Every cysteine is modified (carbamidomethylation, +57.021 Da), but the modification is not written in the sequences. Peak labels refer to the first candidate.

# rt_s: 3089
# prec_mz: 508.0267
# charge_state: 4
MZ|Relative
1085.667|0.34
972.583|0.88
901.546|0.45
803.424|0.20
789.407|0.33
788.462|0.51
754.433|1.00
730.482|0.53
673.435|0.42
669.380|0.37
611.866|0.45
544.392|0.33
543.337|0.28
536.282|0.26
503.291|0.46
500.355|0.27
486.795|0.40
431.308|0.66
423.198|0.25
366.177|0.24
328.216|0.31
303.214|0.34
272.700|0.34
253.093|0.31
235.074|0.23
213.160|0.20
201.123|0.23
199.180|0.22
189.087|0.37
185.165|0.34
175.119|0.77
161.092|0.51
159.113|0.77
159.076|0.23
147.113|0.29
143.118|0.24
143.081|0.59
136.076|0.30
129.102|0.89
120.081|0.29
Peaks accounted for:
| m/z | ion |
|---|---|
| 175.12 | y1+ +R |
| 303.21 | y2+ +K |
| 431.31 | y3+ +K |
| 544.39 | y4+ +I |
| 272.70 | y4++ |
| 673.44 | y5+ +E |
| 788.46 | y6+ +D |
| 901.55 | y7+ +L |
| 972.58 | y8+ +A |
| 486.80 | y8++ |
| 1085.67 | y9+ +L |
| 543.34 | y9++ |
| 611.87 | y10++ +H |
| 669.38 | y11++ +D |
| 754.43 | y13++ +GI |
| 503.29 | y13+++ |
| 189.09 | b2+ +ST |
| 328.22 | y5-H2O++ |
| 161.09 | a2+ |
| 235.07 | M[+15.9949]S internal |
| 253.09 | DH internal |
| 366.18 | IDH internal |
| 423.20 | GIDH internal |
Candidates, best first:
#1 STM[+15.9949]SVGIDHLALDEIKKR - very strong, 99%
Matched intensity: 62% | Cleavages seen: 13 of 17 | Taxon: Homo sapiens | Observed mass: 2028.078 Da | Order taken from the database: S1-T2, M3-V5, G6-I7

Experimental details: The sample is from Homo sapiens. Recorded for this sample: clinical group: histologically normal; time: fetal; material: liver; extract: basic reversed-phase peptide fractionation; method: basic reversed-phase fractionation, LTQ Orbitrap Elite; fraction: 34. Precursor fragmentation: HCD.